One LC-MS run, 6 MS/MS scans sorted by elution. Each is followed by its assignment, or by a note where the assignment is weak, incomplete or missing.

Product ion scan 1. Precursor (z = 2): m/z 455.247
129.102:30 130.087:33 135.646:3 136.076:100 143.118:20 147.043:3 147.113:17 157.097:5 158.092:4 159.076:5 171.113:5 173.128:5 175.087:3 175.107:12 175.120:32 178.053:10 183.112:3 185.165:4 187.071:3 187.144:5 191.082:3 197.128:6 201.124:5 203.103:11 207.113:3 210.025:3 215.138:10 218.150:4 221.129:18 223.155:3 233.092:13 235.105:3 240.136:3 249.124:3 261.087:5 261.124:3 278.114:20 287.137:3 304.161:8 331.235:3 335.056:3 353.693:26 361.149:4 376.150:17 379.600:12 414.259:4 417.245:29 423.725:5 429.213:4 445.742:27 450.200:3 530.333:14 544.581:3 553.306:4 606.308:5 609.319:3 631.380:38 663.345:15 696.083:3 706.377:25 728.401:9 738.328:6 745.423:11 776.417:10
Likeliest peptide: YNTIIER with an M+1 precursor
Estimated probability: 99%
Matched intensity: 46%
From protein: Nucleoprotein TPR/MLP1-2 domain-containing protein (DDB_G0288073, Q54JG6)
Assignments: 136.076 -> Y immonium; 158.092 -> y1-NH3; 175.120 -> y1; 187.144 -> int. TI-CO; 197.128 -> int. TI-H2O; 215.138 -> int. TI; 261.087 -> b2-NH3; 278.114 -> b2; 287.137 -> y2-NH3; 304.161 -> y2; 361.149 -> b3-H2O; 417.245 -> y3; 445.742 -> precursor-H2O²⁺; 530.333 -> y4; 631.380 -> y5; 728.401 -> y6-NH3; 745.423 -> y6

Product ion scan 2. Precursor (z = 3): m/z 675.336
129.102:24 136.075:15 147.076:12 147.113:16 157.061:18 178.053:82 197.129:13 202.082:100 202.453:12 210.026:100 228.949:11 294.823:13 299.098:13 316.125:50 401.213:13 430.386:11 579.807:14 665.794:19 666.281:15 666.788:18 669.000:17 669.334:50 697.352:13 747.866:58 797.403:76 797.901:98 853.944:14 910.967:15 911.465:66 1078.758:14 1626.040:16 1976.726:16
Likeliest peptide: SNNLVTQQQIDDYNNKK with an M+2 precursor
Estimated probability: 90%
Matched intensity: 61%
From protein: Fucosyltransferase (fut11, Q55FA8)
Assignments: 129.102 -> y1-H2O; 136.075 -> Y immonium; 147.113 -> y1; 202.082 -> b2; 299.098 -> b3-NH3; 316.125 -> b3; 669.000 -> precursor-NH3³⁺; 669.334 -> precursor-NH3³⁺+i; 697.352 -> y11²⁺; 747.866 -> y12²⁺; 797.403 -> y13²⁺; 797.901 -> y13²⁺+i; 853.944 -> y14²⁺; 910.967 -> y15²⁺; 911.465 -> y15²⁺+i

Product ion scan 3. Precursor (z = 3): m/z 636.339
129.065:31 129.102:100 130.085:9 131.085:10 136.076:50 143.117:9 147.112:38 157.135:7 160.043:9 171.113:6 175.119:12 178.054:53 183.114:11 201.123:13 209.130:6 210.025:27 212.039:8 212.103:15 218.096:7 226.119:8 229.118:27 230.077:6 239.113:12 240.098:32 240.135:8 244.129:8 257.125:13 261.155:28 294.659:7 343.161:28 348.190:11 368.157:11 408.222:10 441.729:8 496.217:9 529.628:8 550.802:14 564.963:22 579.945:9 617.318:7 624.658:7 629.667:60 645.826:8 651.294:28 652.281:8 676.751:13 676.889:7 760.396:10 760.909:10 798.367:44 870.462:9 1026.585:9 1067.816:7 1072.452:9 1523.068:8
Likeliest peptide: QQQQQQKPNYLLFNK with an M+2 precursor
Estimated probability: 90%
Matched intensity: 41%
From protein: RCR-type E3 ubiquitin transferase (DDB_G0284853, Q54P29)
Assignments: 129.102 -> y1-H2O; 130.085 -> y1-NH3; 136.076 -> Y immonium; 147.112 -> y1; 239.113 -> b2-H2O; 240.098 -> b2-NH3; 244.129 -> y2-NH3; 257.125 -> b2; 261.155 -> y2; 368.157 -> b3-NH3; 408.222 -> y3; 496.217 -> b4-NH3; 629.667 -> precursor-H2O³⁺; 760.909 -> y12²⁺

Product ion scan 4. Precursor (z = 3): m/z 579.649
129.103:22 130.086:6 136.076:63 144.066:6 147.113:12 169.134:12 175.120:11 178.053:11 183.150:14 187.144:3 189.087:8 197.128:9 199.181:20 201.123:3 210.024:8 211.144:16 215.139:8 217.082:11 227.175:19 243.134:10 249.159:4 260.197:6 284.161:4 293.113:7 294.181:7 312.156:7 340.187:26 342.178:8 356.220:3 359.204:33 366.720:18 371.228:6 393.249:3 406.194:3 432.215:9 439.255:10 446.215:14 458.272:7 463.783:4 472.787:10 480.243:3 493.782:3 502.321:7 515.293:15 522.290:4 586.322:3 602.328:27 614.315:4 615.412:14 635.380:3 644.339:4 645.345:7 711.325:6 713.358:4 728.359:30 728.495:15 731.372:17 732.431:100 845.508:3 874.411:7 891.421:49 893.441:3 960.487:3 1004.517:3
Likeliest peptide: not identified

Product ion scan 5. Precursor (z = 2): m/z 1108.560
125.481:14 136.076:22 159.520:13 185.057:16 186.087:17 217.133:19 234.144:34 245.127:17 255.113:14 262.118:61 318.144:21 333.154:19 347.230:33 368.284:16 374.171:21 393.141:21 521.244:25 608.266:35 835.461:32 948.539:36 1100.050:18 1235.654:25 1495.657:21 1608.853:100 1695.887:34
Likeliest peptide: STFNASPFESSIINSSSILSK
Estimated probability: 90%
Matched intensity: 74%
From protein: Nuclear pore complex protein DDB_G0274915 (DDB_G0274915, Q555D2)
Termini: one end was not made by the enzyme
Assignments: 186.087 -> int. NA; 217.133 -> int. PF-CO; 234.144 -> y2; 245.127 -> int. PF; 262.118 -> int. FN; 318.144 -> b3-H2O; 347.230 -> y3; 374.171 -> int. PFE; 521.244 -> b5; 608.266 -> b6; 835.461 -> y8; 948.539 -> y9; 1100.050 -> precursor-NH3²⁺; 1608.853 -> y15; 1695.887 -> y16

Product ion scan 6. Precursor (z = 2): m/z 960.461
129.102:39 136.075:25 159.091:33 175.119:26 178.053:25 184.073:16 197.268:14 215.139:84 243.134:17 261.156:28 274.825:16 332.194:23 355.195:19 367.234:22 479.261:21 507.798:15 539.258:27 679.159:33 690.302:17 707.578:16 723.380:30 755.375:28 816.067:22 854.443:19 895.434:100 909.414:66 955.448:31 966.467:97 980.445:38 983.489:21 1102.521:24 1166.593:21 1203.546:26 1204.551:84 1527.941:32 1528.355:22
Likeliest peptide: IEGSNTITFMVDMFANK with an M+2 precursor
Estimated probability: 90%
Matched intensity: 27%
From protein: Large ribosomal subunit protein uL23 (rpl23a, Q54BQ3)
Assignments: 129.102 -> y1-H2O; 215.139 -> a2; 243.134 -> b2; 261.156 -> y2; 332.194 -> y3; 479.261 -> y4; 1203.546 -> y10; 1204.551 -> y10+i

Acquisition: Source species: Dictyostelium discoideum. O-fucosylated proteins of Dictyostelium discoideum slugs were captured by immunoprecipitation with anti-O-Ser-fucose antibodies. Wild-type AX3 was compared with a spy knockout lacking the O-fucosyltransferase, using three biological replicates with three technical replicates each. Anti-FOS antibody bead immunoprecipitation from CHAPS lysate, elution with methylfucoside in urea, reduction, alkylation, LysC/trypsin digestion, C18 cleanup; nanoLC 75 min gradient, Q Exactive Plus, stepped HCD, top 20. The proteins had been digested by trypsin. Instrument: Q Exactive Plus (fragmentation by HCD).